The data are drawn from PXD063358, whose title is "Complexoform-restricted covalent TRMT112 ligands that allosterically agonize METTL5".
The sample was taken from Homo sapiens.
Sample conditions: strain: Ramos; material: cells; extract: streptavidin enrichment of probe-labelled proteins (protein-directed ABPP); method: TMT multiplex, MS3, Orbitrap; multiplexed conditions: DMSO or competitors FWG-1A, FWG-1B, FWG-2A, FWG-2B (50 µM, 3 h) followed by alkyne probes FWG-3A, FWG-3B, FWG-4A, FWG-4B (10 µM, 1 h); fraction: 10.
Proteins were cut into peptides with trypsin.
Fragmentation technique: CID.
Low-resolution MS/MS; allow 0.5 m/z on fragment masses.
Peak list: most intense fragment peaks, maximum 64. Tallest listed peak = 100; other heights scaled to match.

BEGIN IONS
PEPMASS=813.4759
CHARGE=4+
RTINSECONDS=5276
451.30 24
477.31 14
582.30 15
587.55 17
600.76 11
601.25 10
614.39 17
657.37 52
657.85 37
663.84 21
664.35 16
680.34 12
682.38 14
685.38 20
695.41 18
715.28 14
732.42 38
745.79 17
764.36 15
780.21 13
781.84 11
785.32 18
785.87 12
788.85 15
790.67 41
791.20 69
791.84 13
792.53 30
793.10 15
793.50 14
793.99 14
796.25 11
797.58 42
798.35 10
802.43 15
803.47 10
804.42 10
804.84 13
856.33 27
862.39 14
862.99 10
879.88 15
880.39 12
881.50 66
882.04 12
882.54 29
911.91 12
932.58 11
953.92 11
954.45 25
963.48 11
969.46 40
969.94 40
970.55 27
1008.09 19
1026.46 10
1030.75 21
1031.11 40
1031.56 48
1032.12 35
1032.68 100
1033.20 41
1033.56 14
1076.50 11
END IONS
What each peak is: 451.30 (y1) | 614.39 (y2) | 685.38 (y3) | 881.50 (y5) | 657.37 (y6^2+) | 764.36 (y8^2+) | 477.31 (b3^2+) | 663.84 (b6^2+) | 788.85 (b8^2+) | 862.39 (b9^2+) | 911.91 (b10^2+) | 969.94 (b11^2+) | 1032.68 (b4-H2O)
Peptide: [TMTpro]-SEK[TMTpro]PLYYSFVDK[TMTpro]PVAYK[TMTpro]
P(correct): 0.99
Mods: a TMTpro tag on the N-terminus, a TMTpro tag on K3, a TMTpro tag on K12 and a TMTpro tag on K17
Matched intensity: 28%
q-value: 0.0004
Precursor neutral mass: 3249.874 Da